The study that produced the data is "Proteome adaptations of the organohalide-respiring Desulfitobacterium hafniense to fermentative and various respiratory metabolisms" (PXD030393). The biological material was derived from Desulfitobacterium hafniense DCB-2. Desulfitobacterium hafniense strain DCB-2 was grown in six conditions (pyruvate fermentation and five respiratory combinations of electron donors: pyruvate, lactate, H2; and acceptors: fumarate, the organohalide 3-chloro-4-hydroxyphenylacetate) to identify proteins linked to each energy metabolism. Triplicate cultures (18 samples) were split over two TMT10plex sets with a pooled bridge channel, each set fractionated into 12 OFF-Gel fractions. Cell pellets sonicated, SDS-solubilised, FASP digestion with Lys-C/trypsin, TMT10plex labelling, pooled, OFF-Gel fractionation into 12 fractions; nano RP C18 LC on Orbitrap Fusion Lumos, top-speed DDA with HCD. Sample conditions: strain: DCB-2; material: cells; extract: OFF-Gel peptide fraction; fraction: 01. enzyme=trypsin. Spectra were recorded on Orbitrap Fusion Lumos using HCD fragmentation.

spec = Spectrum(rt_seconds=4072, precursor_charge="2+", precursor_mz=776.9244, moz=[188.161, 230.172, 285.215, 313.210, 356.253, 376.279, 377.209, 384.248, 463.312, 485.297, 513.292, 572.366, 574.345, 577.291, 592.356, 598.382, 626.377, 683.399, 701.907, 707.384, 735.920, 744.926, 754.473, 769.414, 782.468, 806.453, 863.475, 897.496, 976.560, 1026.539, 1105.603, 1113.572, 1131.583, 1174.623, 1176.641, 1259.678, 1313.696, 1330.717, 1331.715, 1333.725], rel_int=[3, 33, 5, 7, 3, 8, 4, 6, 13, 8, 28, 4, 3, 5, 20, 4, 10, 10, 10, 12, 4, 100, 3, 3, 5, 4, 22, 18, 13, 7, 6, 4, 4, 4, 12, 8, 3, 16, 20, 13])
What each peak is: [(376.28, "y1"), (463.31, "y2"), (592.36, "y3"), (707.38, "y4"), (806.45, "y5"), (863.48, "y6"), (976.56, "y7"), (1105.60, "y8"), (1176.64, "y9"), (377.21, "b1"), (577.29, "b3"), (574.35, "y3-18"), (384.25, "b2-64"), (513.29, "b3-64"), (626.38, "b4-64"), (683.40, "b5-64"), (782.47, "b6-64"), (897.50, "b7-64"), (1026.54, "b8-64"), (1113.57, "b9-64"), (744.93, "parent-64(2+)"), (230.17, "cleaved tag")]
Possible sequences: {"[+229.1629]-M[+15.9949]AEIGVDESK[+229.1629]": "confident, 99%"}
Formula: C60[13C]8H115N13[15N]2O23S; Bond coverage: 9 of 9; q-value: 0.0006; Protein: Glycolate oxidase iron-sulfur subunit (Dhaf_4384, B8FVI7); Residues: 286-295; Taxon: Desulfitobacterium hafniense; Precursor neutral mass: 1551.834 Da; Termini: one end was not made by the enzyme